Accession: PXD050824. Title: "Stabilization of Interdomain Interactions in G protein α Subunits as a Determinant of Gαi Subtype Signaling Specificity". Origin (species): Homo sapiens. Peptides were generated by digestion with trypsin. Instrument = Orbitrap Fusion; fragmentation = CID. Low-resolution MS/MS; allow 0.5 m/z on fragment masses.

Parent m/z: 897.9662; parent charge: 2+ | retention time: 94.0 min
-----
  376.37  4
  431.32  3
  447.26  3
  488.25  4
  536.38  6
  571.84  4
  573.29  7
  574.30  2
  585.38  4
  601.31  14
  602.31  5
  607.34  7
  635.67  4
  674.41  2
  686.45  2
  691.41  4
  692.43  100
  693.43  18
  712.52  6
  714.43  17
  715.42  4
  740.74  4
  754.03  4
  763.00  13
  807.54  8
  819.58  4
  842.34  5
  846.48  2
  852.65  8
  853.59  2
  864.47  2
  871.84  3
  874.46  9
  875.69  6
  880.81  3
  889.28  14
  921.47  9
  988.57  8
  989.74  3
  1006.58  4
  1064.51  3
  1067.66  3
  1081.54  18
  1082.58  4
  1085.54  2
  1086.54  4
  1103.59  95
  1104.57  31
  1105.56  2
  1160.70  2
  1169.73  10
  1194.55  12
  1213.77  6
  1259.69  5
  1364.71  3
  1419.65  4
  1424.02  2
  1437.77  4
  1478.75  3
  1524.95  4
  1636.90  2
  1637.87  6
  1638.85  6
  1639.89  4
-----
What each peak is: 376.37 = y1; 431.32 = b2; 488.25 = b3; 536.38 = y2; 601.31 = b4; 602.31 = b4 M+1; 674.41 = y4-H2O; 686.45 = a5; 692.43 = y4; 693.43 = y4 M+1; 714.43 = b5; 715.42 = b5 M+1; 807.54 = y5; 864.47 = y6; 874.46 = b6; 889.28 = precursor-H2O 2+; 921.47 = y7; 988.57 = b8; 989.74 = b8 M+1; 1064.51 = y8-NH3; 1081.54 = y8; 1082.58 = y8 M+1; 1085.54 = b9-H2O; 1086.54 = b9-NH3; 1103.59 = b9; 1104.57 = b9 M+1; 1160.70 = b10; 1194.55 = y9; 1259.69 = b11; 1364.71 = y11; 1419.65 = b12; 1478.75 = y12
Candidate: (+229.16)-SNGLIC(+57.02)GGN(+0.98)GVC(+57.02)K(+229.16), 99%
PTMs: a TMT 6/10/11-plex tag on the N-terminus, carbamidomethylation on C6, deamidation on N9, carbamidomethylation on C12 and a TMT 6/10/11-plex tag on K13; Bond coverage: 12 of 12; From protein: Integrin beta-1 (ITGB1, P05556); Protein positions: 563-575; Order taken from the database: none